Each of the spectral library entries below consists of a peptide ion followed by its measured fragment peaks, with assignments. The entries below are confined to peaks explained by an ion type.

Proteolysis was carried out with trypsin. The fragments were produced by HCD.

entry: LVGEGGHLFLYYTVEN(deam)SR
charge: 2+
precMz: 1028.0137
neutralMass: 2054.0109
mz_array: [110.072, 175.119, 185.165, 213.160, 251.150, 252.110, 262.151, 365.193, 377.178, 506.221, 622.332, 650.327, 706.335, 735.416, 763.410, 869.402, 882.483, 910.479, 921.939, 1023.566, 1032.466, 1145.552, 1186.625, 1292.620, 1405.705, 1656.803, 1793.884]
intensity_array: [3, 7, 7, 4, 3, 3, 100, 3, 13, 4, 11, 17, 7, 8, 14, 12, 3, 11, 7, 7, 17, 14, 6, 25, 11, 3, 4]
annotation: ["immonium H", "y1", "a2", "b2", "HL internal", "GGH internal", "y2", "GGHL internal", "y3", "y4", "a7", "b7", "y6", "a8", "b8", "y7", "a9", "b9", "y16^2", "b10", "y8", "y9", "b11", "y10", "y11", "y14", "b16"]
Confidence: 99%

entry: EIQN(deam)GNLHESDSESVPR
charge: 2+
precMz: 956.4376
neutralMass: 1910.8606
mz_array: [101.072, 110.072, 175.119, 197.129, 215.139, 225.124, 255.146, 272.172, 353.183, 371.241, 415.157, 458.273, 571.757, 628.302, 674.348, 713.833, 762.835, 771.346, 789.377, 826.368, 826.865, 835.378, 876.407, 907.426, 947.436, 987.433, 1005.451, 1018.455, 1036.473, 1142.509, 1255.591, 1369.639, 1426.651, 1541.682]
intensity_array: [13, 10, 13, 16, 26, 13, 20, 69, 23, 11, 6, 34, 23, 9, 57, 55, 16, 49, 17, 16, 72, 17, 72, 15, 47, 11, 96, 9, 9, 100, 28, 11, 15, 37]
annotation: ["immonium Q", "immonium H", "y1", "VP internal", "a2", "b2-H2O", "y2-NH3", "y2", "b3-H2O", "y3", "QN(deam)GN internal", "y4", "y10^2", "y11^2", "y6", "y13^2", "y14-NH3^2", "y14^2", "y7", "y15-H2O^2", "y15-NH3^2", "y15^2", "y8", "b8", "precursor-H2O^2", "y9-H2O", "y9", "b9-H2O", "b9", "y10", "y11", "y12", "y13", "y14"]
Confidence: 99%